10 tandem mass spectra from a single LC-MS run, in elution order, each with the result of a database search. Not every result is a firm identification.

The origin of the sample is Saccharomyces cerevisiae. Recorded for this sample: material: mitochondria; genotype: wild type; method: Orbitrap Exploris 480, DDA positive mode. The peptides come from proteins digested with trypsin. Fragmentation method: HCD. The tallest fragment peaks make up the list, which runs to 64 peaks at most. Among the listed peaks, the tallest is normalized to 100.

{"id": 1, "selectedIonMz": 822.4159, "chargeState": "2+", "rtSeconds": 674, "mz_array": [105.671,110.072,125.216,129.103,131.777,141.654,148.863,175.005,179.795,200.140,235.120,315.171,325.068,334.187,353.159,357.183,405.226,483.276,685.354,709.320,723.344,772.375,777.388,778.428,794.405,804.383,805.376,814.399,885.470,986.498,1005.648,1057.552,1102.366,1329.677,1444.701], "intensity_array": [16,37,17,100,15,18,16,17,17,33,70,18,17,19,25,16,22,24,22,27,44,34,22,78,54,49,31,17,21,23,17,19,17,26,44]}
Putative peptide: AKN[Deamidated]GAGSATLSMAHAGAK 90%
Peak annotations: 129.103 -> y1-H2O | 1444.701 -> y16 | 110.072 -> H immonium | 772.375 -> y8 | 200.140 -> b2 | 1329.677 -> y15 | 483.276 -> y5 | 986.498 -> y10 | 685.354 -> y7 | 885.470 -> y9 | 1057.552 -> y11 | 315.171 -> b3

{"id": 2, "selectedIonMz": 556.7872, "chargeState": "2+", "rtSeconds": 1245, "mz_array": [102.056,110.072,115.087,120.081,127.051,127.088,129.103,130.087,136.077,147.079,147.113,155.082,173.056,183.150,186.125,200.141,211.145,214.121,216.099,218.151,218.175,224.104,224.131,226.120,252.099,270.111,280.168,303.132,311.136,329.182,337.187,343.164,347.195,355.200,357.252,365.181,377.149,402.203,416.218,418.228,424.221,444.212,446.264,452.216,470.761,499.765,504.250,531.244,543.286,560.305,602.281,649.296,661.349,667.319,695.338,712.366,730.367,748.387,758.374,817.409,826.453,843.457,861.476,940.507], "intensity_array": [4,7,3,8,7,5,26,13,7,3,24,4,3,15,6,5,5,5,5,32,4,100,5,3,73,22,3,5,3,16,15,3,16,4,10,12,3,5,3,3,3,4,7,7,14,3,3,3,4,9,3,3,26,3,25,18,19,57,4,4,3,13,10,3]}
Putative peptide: DGPLS[Dehydrated]TNVEAK 65%; or DGPLST[Dehydrated]NVEAK 5%; or other 30%
The peaks do not settle the modification site.
Peak annotations for the leading candidate: 252.099 -> b3-H2O | 218.151 -> y2 | 129.103 -> y1-H2O | 661.349 -> y6 | 147.113 -> y1 | 270.111 -> b3 | 730.367 -> y7 | 712.366 -> y7-H2O | 329.182 -> y3-H2O | 347.195 -> y3 | 183.150 -> int PL-CO | 337.187 -> int GPLS[Dehydrated] | 470.761 -> y9^2 | 843.457 -> y8 | 130.087 -> y1-NH3 | 365.181 -> b4-H2O | 560.305 -> y5 | 446.264 -> y4 | 452.216 -> b5 | 186.125 -> int NV-CO | 211.145 -> int PL | 216.099 -> int TN | 200.141 -> y2-H2O | 127.088 -> int GP-CO | 214.121 -> int NV | 155.082 -> int GP | 543.286 -> y5-NH3 | 444.212 -> int TNVE | 102.056 -> E immonium | 343.164 -> int NVE | 940.507 -> y9 | 649.296 -> b7-H2O | 173.056 -> b2 | 280.168 -> int PLS[Dehydrated] | 424.221 -> a5

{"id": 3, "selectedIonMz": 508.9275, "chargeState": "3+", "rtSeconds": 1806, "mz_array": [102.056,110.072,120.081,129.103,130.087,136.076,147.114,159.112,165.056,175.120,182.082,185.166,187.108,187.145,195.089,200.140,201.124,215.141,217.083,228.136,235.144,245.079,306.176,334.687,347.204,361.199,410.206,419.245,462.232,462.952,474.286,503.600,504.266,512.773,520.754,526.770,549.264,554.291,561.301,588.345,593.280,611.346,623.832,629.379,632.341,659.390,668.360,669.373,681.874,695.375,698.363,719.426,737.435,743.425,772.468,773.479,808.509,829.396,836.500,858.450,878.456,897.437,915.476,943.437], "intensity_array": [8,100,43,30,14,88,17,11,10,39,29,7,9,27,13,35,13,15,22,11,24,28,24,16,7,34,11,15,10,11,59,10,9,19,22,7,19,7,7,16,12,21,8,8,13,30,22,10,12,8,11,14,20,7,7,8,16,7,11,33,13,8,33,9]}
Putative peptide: NIISGPGGMHVDTAR 99%
Peak annotations: 110.072 -> H immonium | 175.120 -> y1 | 200.140 -> a2 | 520.754 -> y10^2 | 549.264 -> y11^2 | 698.363 -> y6 | 228.136 -> b2 | 462.232 -> y4 | 943.437 -> y9 | 561.301 -> y5 | 347.204 -> y3 | 829.396 -> y7

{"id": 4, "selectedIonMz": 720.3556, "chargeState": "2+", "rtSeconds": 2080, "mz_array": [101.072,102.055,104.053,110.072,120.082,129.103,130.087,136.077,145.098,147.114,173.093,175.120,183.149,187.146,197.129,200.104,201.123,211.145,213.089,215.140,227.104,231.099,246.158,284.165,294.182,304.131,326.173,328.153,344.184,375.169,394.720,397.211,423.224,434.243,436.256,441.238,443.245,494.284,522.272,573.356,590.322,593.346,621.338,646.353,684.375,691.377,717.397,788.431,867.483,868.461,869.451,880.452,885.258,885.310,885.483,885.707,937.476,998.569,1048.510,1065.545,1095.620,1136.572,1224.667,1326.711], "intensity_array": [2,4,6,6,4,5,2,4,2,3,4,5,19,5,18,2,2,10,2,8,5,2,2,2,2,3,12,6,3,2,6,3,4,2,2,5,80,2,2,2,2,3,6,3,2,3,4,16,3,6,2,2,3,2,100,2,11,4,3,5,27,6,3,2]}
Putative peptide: TAMAQGYAAEISAR 90%
Peak annotations: 937.476 -> y9 | 104.053 -> M immonium | 1136.572 -> y11 | 1065.545 -> y10 | 175.120 -> y1 | 136.077 -> Y immonium | 102.055 -> E immonium | 717.397 -> y7 | 173.093 -> b2 | 1048.510 -> y10-NH3 | 304.131 -> b3 | 646.353 -> y6 | 880.452 -> y8 | 375.169 -> b4 | 101.072 -> Q immonium | 145.098 -> a2 | 246.158 -> y2

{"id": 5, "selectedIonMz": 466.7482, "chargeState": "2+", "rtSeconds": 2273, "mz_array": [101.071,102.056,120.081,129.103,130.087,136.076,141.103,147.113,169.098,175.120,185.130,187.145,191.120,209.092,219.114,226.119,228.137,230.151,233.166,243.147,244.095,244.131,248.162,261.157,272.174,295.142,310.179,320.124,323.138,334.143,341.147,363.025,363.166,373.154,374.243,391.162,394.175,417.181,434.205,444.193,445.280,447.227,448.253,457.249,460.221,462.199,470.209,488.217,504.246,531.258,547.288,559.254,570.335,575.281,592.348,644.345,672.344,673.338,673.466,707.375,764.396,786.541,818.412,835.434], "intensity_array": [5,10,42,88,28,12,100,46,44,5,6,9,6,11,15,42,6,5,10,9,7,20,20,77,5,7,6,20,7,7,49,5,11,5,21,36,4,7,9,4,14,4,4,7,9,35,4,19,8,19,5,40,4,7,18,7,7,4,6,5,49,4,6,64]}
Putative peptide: PAGDFAINK 99%
Peak annotations: 141.103 -> a2 | 129.103 -> y1-H2O | 261.157 -> y2 | 835.434 -> y8 | 764.396 -> y7 | 341.147 -> b4 | 147.113 -> y1 | 169.098 -> b2 | 226.119 -> b3 | 120.081 -> F immonium | 559.254 -> b6 | 391.162 -> int AGDF | 130.087 -> y1-NH3 | 374.243 -> y3 | 320.124 -> int GDF | 244.131 -> y2-NH3 | 488.217 -> b5 | 531.258 -> a6 | 592.348 -> y5 | 219.114 -> int FA | 445.280 -> y4 | 460.221 -> a5 | 243.147 -> y2-H2O | 334.143 -> int DFA | 244.095 -> int AGD | 672.344 -> b7 | 644.345 -> a7 | 323.138 -> b4-H2O | 191.120 -> int FA-CO | 185.130 -> int AI | 818.412 -> y8-NH3 | 228.137 -> int IN | 707.375 -> y6 | 470.209 -> b5-H2O | 447.227 -> int DFAI

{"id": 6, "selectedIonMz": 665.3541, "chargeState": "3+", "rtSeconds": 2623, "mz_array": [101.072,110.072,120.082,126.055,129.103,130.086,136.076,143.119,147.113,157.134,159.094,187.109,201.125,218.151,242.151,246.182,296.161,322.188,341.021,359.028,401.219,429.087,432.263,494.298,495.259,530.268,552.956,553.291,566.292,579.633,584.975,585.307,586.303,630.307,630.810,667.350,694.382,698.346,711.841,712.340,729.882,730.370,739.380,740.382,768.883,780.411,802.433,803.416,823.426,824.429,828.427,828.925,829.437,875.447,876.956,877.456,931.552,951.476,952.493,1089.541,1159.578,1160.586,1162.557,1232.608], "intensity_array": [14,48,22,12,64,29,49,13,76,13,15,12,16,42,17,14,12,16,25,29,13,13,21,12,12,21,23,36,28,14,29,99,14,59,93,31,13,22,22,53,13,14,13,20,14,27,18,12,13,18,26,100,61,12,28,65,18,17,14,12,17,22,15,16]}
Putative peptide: AGLPPTAQVAHQEAEYLAK 99%
Peak annotations: 147.113 -> y1 | 129.103 -> y1-H2O | 136.076 -> Y immonium | 110.072 -> H immonium | 218.151 -> y2 | 130.086 -> y1-NH3 | 584.975 -> y16^3 | 876.956 -> y16^2 | 828.427 -> y15^2 | 1160.586 -> y10 isotope | 242.151 -> b3 | 951.476 -> y8 | 1159.578 -> y10 | 201.125 -> y2-NH3 | 101.072 -> a2 | 694.382 -> y6 | 823.426 -> y7 | 495.259 -> int PPTAQ | 296.161 -> int PPT | 494.298 -> y4

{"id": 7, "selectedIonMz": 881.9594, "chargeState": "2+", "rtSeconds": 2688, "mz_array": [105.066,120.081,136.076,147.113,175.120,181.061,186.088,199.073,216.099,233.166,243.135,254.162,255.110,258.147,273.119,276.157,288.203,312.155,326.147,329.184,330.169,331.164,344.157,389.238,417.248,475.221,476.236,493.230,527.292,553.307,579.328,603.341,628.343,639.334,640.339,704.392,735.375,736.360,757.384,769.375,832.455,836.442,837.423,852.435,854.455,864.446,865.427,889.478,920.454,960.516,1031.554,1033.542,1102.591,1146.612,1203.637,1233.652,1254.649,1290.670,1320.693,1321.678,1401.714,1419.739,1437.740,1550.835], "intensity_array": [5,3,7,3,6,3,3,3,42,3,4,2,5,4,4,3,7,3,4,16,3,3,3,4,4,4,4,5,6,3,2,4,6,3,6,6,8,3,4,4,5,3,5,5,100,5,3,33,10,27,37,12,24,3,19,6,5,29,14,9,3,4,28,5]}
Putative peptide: ANSAVSSIIYETPAPSR 99%
Peak annotations: 1320.693 -> y12 | 1033.542 -> y9 | 920.454 -> y8 | 136.076 -> Y immonium | 628.343 -> y6 | 175.120 -> y1 | 1233.652 -> y11 | 527.292 -> y5 | 837.423 -> y16-H2O^2 | 255.110 -> b3-H2O | 757.384 -> y7 | 1419.739 -> y13 | 326.147 -> b4-H2O | 273.119 -> b3 | 1146.612 -> y10 | 186.088 -> b2 | 1401.714 -> y13-H2O | 344.157 -> b4

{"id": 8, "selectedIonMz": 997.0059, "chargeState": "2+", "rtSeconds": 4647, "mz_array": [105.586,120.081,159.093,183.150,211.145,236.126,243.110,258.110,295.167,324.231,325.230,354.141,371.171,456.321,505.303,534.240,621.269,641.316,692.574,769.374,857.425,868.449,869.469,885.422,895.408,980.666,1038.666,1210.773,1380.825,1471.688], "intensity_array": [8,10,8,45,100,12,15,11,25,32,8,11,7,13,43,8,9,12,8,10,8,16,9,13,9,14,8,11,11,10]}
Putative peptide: QNQYSPLATEEQVPLIY 90%
Peak annotations: 505.303 -> y4 | 324.231 -> int PLI | 295.167 -> y2 | 243.110 -> b2 | 885.422 -> b8-NH3 | 641.316 -> int PLATEE | 354.141 -> b3-NH3 | 1471.688 -> b13-NH3 | 621.269 -> b5 | 534.240 -> b4 | 371.171 -> b3

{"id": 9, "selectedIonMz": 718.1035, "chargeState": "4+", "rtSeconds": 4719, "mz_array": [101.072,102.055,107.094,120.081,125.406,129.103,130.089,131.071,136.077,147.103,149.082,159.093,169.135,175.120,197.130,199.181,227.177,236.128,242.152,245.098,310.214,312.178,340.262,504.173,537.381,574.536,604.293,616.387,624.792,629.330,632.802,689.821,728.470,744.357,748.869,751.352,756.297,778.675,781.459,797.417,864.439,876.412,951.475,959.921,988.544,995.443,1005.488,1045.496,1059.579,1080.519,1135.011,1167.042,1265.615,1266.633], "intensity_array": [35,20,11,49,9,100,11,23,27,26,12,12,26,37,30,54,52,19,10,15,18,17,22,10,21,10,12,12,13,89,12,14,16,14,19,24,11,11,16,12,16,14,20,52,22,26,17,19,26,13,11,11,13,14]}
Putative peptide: KVPVLPM[Oxidation]VAGGSGLDEFINFDPEVER plus a calcium ion in place of two protons (+37.947 Da), site not determined 40%; or other 60%
Peak annotations: 629.330 -> y5 | 959.921 -> y17^2 | 120.081 -> F immonium | 175.120 -> y1 | 995.443 -> y18^2 | 537.381 -> b5 | 102.055 -> E immonium | 310.214 -> int PVL | 1005.488 -> y8 | 781.459 -> b7 | 876.412 -> b17^2 | 744.357 -> y6 | 1265.615 -> y10 | 624.792 -> y10-NH3^2

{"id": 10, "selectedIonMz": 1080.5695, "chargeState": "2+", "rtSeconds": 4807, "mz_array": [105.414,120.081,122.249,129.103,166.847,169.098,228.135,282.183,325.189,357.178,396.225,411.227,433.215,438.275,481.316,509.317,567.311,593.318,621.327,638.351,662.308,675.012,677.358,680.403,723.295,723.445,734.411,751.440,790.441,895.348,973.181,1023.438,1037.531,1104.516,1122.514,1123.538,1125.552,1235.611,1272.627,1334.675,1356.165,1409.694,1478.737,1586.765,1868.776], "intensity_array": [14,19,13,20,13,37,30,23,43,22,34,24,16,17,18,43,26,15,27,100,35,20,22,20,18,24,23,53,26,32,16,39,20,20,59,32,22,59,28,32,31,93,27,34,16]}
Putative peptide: APLNLEIPAYEFDGDKVIVG 90%
Peak annotations: 638.351 -> b6 | 1409.694 -> y13 | 751.440 -> b7 | 325.189 -> int PLN | 509.317 -> b5 | 169.098 -> b2 | 396.225 -> b4 | 621.327 -> b6-NH3 | 411.227 -> int EIPA | 723.445 -> a7 | 734.411 -> b7-NH3 | 282.183 -> b3 | 357.178 -> int NLE | 680.403 -> int PLNLEI | 120.081 -> F immonium | 481.316 -> a5 | 438.275 -> int PLNL